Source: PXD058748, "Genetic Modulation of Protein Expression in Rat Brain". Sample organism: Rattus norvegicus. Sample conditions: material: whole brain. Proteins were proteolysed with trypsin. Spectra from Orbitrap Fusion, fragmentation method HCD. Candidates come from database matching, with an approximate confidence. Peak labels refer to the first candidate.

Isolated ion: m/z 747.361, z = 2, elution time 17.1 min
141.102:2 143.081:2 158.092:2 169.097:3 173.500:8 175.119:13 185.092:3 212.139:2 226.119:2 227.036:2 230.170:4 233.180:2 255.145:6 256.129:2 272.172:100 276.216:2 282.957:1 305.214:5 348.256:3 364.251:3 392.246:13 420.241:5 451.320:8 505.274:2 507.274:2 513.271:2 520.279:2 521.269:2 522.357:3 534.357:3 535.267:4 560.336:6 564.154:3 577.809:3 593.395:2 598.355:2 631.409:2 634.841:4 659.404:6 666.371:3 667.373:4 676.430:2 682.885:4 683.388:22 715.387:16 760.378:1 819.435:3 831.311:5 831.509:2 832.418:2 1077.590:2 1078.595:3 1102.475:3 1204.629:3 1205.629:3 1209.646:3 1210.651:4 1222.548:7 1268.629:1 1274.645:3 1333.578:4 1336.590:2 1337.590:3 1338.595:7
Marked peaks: 141.102 [int(PA-CO)], 158.092 [y1-NH3+], 169.097 [int(PA)], 175.119 [y1+], 255.145 [y2-NH3+], 272.172 [y2+], 305.214 [intact tag], 364.251 [a1+], 392.246 [b1+], 560.336 [b3+], 564.154 [int(C[Carbamidomethyl]C[Carbamidomethyl]QD)], 631.409 [a4+], 659.404 [b4+], 819.435 [b5+], 1102.475 [y9+], 1222.548 [b8+]
Proposed peptide: [TMTpro]-SPAVC[Carbamidomethyl]C[Carbamidomethyl]QDPR
Assignment confidence: 98%
Modified residues: a TMTpro tag on the N-terminus, carbamidomethylation on C5 and carbamidomethylation on C6
Backbone bonds with an ion: 6 of 9
Taxon: Rattus norvegicus
Measured neutral mass: 1492.707 Da